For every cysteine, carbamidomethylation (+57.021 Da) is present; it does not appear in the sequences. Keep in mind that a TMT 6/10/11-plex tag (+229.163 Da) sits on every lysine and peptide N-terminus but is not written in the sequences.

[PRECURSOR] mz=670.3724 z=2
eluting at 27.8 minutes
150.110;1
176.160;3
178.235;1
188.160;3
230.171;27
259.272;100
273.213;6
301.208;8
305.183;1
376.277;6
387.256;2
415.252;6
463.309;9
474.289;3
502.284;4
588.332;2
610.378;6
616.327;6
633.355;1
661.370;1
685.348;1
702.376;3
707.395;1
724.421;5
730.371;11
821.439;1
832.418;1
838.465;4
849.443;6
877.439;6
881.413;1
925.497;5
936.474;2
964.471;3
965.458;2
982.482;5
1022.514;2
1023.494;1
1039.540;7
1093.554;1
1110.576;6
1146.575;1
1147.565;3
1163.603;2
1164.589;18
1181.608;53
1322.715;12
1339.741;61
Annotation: 376.277 is y1 +K | 463.309 is y2 +S | 610.378 is y3 +F | 724.421 is y4 +N | 838.465 is y5 +N | 925.497 is y6 +S | 1039.540 is y7 +N | 301.208 is b1 +A | 415.252 is b2 +N | 502.284 is b3 +S | 616.327 is b4 +N | 730.371 is b5 +N | 877.439 is b6 +F | 964.471 is b7 +S | 707.395 is y4-NH3 | 821.439 is y5-NH3 | 1022.514 is y7-NH3 | 273.213 is a1 | 387.256 is a2 | 474.289 is a3 | 588.332 is a4 | 702.376 is a5 | 849.443 is a6 | 936.474 is a7 | 661.370 is parent-H2O++ | 1339.741 is parent | 230.171 is tag ion
Top candidate: ANSNNFSK (confident)
Monoisotopic mass: 1338.7298 Da; Matched intensity: 48%; Cleavages seen: 7 of 7; Protein match: Small, acid-soluble spore protein gamma-type (sspE, P07784); Organism: Bacillus subtilis; Precursor neutral mass: 1338.730 Da; Order not shown by the fragments: none

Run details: The sample derives from Bacillus subtilis PY79. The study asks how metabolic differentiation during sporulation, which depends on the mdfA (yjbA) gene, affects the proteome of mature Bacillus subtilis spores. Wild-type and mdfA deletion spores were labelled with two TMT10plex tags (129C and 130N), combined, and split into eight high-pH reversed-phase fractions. Sample conditions: strain: PY79; material: mature spores; extract: high pH reversed-phase peptide fraction; fraction: 5. Proteins were digested with trypsin. The measurements were made on Orbitrap Fusion.